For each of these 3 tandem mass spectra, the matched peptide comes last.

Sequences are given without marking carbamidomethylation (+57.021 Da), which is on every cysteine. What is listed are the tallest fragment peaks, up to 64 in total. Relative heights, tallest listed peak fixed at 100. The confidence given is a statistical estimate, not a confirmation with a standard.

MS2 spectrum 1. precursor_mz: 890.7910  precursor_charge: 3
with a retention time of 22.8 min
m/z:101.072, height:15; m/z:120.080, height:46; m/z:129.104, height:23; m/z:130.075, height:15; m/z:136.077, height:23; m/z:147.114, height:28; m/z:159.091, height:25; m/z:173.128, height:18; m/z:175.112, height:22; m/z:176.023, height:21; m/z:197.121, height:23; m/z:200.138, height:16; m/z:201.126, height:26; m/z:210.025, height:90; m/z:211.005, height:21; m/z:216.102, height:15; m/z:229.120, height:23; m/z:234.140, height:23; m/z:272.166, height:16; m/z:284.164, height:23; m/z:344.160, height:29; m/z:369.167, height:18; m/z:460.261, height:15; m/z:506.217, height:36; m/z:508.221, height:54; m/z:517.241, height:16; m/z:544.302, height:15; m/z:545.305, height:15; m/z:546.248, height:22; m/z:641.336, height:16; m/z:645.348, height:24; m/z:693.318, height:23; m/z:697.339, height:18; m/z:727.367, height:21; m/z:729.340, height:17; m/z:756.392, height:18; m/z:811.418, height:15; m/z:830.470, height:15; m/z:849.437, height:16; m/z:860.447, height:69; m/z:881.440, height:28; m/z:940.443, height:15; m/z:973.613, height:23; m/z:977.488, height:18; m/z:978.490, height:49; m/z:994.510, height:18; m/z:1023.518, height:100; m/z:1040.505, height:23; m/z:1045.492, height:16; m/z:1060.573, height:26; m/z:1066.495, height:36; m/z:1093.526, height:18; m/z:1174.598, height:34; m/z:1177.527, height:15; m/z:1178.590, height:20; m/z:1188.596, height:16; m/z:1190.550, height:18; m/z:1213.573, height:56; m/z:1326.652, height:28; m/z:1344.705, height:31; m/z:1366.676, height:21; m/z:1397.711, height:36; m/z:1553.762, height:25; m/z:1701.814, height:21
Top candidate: MIEHGVQGVDFIAVNTDAQALNLSK, 90%
Modified residues: none
Bond coverage: 8 of 24
Interpreted peaks: imm Q 101.072 | imm F 120.080 | y1-H2O 129.104 | y1 147.114 | y16^2+ 860.447 | b18-H2O^2+ 940.443 | b20-NH3^2+ 1040.505 | y10 1060.573 | b10 1066.495 | y11 1174.598 | b11 1213.573 | b12 1326.652 | y13 1344.705 | b13 1397.711

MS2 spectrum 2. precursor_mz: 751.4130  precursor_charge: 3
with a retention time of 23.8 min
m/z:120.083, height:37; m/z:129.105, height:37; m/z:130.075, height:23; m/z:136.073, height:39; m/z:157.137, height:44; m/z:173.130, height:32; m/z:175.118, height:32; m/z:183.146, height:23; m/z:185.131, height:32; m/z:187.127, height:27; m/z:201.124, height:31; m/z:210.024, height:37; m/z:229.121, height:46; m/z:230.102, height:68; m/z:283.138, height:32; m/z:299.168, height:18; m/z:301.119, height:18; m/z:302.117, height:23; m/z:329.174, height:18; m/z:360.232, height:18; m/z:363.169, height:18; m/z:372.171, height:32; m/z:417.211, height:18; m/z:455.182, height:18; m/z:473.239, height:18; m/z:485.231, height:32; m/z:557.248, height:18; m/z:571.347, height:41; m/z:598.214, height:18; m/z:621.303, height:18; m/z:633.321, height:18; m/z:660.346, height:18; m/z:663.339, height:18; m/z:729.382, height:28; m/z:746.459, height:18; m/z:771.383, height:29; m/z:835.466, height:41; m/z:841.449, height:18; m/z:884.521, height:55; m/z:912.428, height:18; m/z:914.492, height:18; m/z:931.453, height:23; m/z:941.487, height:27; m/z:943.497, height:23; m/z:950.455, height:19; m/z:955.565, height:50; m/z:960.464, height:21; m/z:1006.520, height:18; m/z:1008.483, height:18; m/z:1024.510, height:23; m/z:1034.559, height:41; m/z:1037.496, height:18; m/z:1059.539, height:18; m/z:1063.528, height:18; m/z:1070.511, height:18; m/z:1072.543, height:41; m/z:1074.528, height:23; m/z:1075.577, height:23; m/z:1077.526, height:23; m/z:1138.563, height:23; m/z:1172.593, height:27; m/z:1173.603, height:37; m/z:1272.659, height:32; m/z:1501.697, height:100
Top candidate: ALDNAVEELTQIAGQKPVVTR, 90%
Modified residues: none
Bond coverage: 6 of 20
Interpreted peaks: y2-NH3^2+ 130.075 | y1 175.118 | b2 185.131 | b5 485.231 | y5 571.347 | b16^2+ 841.449 | y8 884.521 | y9 955.565 | y19^2+ 1034.559

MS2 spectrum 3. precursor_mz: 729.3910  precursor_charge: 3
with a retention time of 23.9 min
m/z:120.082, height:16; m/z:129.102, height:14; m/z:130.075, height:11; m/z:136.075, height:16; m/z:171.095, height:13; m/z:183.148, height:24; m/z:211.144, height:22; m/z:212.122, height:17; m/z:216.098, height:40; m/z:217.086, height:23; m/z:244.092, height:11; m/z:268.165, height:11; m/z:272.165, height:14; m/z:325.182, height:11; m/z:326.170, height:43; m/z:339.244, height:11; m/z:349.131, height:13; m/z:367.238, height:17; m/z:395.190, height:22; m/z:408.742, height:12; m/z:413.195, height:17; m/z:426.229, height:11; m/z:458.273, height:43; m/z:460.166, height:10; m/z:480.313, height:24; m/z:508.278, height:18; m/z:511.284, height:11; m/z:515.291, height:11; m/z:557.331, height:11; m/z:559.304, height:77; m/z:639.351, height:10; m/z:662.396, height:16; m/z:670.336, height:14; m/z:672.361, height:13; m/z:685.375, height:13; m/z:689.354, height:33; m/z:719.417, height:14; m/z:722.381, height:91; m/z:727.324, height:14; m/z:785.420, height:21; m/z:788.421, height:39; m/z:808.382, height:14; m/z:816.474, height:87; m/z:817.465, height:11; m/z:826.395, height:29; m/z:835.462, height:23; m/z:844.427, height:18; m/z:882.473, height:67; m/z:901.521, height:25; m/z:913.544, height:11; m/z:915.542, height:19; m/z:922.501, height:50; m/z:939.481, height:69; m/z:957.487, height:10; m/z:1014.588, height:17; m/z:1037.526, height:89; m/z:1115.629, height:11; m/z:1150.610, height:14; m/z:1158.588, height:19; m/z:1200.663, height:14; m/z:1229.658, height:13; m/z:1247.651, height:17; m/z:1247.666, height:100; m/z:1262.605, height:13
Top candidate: SEDQPIGVIPIDSIYTPVSR, 90%
Modified residues: none
Bond coverage: 11 of 19
Interpreted peaks: imm Y 136.075 | b2 217.086 | internal-PIG 268.165 | internal-PID 326.170 | y4 458.273 | b4 460.166 | y12-NH3^2+ 672.361 | internal-PIDSIY 689.354 | y6 722.381 | b7 727.324 | b8-H2O 808.382 | y7-H2O 817.465 | b8 826.395 | y7 835.462 | y8 922.501 | b9 939.481 | y9 1037.526 | y10 1150.610 | y11-H2O 1229.658 | y11 1247.666

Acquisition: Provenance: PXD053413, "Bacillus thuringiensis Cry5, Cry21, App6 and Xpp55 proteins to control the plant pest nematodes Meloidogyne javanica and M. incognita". Organism(s): Bacillus thuringiensis. The study tested the toxicity of Bacillus thuringiensis crystal proteins (Cry5, Cry21, App6, Xpp55) against the root-knot nematodes Meloidogyne javanica and M. incognita, in vitro and in planta with wild Bt strains. A single proteomic run was acquired, probably to identify the crystal proteins of a Bt strain. Protein (10 µg) reduced with DTT, alkylated with iodoacetamide, trypsin digested; nanoLC on C18 (7–40% acetonitrile, 20 min) with data-dependent acquisition on a TripleTOF 6600plus. Enzymatic digestion was performed using trypsin. Mass spectrometer used: TripleTOF 6600.